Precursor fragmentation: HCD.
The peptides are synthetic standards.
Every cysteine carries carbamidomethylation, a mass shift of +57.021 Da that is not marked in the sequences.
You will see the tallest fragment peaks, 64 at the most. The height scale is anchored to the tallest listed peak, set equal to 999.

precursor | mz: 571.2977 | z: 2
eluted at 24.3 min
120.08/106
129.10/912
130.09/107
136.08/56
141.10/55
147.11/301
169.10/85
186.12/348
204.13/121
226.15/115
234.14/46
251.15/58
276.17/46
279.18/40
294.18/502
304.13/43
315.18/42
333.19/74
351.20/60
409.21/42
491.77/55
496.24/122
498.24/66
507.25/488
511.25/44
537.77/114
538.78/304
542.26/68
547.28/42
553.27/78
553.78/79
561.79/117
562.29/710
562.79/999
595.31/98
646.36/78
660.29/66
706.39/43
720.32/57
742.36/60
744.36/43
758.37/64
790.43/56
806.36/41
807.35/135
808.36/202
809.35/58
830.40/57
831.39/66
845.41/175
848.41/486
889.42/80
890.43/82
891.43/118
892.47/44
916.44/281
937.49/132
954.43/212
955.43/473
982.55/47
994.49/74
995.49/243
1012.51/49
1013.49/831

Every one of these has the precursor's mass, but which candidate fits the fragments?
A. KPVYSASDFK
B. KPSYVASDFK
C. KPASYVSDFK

C

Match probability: 99%
Fragment matches:
y1 147.11
y2 294.18
y3 409.21
y4 496.24
y5 595.31
y6 758.37
y7 845.41
y8 916.44
y9 1013.49
y9++ 507.25
b2 226.15
b5 547.28
b6 646.36
b8 848.41
b9 995.49
b9++ 498.24
y1-H2O 129.10
y1-NH3 130.09
y2-H2O 276.17
b3-H2O 279.18
b8-H2O 830.40
b8-NH3 831.39
precursor-H2O++ 562.29
precursor-NH3++ 562.79
internal PA-CO 141.10
internal PA 169.10
imm(F) 120.08
imm(Y) 136.08